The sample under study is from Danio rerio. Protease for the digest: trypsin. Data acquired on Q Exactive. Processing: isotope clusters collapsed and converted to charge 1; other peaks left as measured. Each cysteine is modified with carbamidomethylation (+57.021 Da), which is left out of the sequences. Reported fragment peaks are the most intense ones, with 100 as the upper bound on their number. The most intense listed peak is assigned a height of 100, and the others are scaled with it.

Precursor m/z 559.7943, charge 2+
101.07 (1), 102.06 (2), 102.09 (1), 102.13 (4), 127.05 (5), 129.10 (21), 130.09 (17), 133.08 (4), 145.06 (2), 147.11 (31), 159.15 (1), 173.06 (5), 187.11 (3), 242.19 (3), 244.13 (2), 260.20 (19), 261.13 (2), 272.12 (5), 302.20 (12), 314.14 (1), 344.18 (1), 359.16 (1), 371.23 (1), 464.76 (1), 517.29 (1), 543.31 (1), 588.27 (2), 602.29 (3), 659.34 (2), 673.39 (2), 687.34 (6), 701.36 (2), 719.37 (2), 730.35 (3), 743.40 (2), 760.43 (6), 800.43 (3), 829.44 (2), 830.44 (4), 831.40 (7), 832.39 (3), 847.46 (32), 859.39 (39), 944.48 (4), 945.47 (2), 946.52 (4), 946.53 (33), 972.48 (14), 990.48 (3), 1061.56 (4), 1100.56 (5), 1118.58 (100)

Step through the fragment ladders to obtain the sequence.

Neutral mass 1117.574 Da (precursor m/z 559.7943, 2+).

y ladder from the C-terminus, baseline water + proton = 19.018:
y1 147.11: +128.09 = K
y2 260.20: +113.09 = L/I
y4 517.29: +257.09 = perhaps C(+57.02) + P, or E + Q (order unknown)
y5 673.39: +156.10 = R
y6 760.43: +87.04 = S
y7 847.46: +87.03 = S
y8 946.53: +99.07 = V
y9 1061.56: +115.03 = D
Whole peptide (MH+) minus the last y ion: 57.02 = G

b ions: N-terminus first, starting mass one proton (1.007):
b2 173.06: +172.05 = perhaps D + G (order unknown)
b3 272.12: +99.06 = V
b4 359.16: +87.04 = S
b6 602.29: +243.13 = perhaps D + K, or R + S (order unknown)
b7 730.35: +128.06 = Q
b8 859.39: +129.04 = E
b9 972.48: +113.09 = L/I
Taking water and the last b ion from MH+ leaves 128.09 = K

matched_peptide = GDVSSRQELK; calculated_mass = 1117.573 Da. Note that the steps do not separate L from I.

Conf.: 99%
Peak assignments:
mz,ion
1118.58,prec
859.39,b8
946.53,y8
847.46,y7
147.11,y1
129.10,y1-H2O
260.20,y2
130.09,y1-NH3
972.48,b9
831.40,a8
760.43,y6
272.12,b3
173.06,b2
830.44,y7-NH3
944.48,a9
1061.56,y9
730.35,b7
242.19,y2-H2O
187.11,internal-VS
602.29,b6
673.39,y5
829.44,y7-H2O
244.13,a3
743.40,y6-NH3
145.06,a2
102.06,imm E
101.07,imm Q
371.23,y3-H2O
517.29,y4
359.16,b4
464.76,y8-H2O++